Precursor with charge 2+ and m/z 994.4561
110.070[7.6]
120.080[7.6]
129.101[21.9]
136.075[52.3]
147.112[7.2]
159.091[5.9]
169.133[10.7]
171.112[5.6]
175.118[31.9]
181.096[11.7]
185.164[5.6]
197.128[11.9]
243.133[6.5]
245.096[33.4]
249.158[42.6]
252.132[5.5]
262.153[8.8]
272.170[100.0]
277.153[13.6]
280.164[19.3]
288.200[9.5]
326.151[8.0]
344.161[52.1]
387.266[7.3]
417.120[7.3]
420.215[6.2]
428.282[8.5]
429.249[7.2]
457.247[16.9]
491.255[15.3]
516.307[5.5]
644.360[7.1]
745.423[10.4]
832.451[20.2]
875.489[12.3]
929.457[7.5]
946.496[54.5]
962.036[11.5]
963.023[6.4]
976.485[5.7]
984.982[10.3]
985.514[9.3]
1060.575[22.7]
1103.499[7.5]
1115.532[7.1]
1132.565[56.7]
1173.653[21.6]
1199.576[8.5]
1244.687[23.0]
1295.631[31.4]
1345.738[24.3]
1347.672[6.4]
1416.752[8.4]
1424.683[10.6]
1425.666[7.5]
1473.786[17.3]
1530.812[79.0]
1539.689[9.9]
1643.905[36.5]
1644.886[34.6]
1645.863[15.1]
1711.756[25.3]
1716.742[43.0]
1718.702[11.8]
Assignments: 175.118 y1 +R; 288.200 y2 +L; 387.266 y3 +V; 516.307 y4 +E; 644.360 y5 +Q; 745.423 y6 +T; 832.451 y7 +S; 946.496 y8 +N; 1132.565 y9 +W; 1295.631 y10 +Y; 1424.683 y11 +E; 1539.689 y12 +D; 1711.756 y14 +GD; 277.153 b2 +YL; 929.457 y8-NH3; 1115.532 y9-NH3; 249.158 a2; 417.120 int(GDDE); 136.075 Y immonium; 159.091 W immonium
Peptide call: YLGDDEYWNSTQEVLR (0.99)
PTMs: none
Chemical formula: C88H126N22O31
Calculated monoisotopic mass: 1986.8959 Da
Precursor mass error: +0.9 ppm
Explained intensity: 34%
Backbone bonds with an ion: 13 of 15
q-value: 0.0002

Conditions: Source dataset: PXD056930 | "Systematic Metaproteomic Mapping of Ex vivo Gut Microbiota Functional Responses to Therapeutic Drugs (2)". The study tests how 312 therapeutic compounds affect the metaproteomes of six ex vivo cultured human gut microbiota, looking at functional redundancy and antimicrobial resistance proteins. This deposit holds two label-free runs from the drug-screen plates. Proteolytic enzyme: trypsin. Setup: Orbitrap Exploris 480, HCD.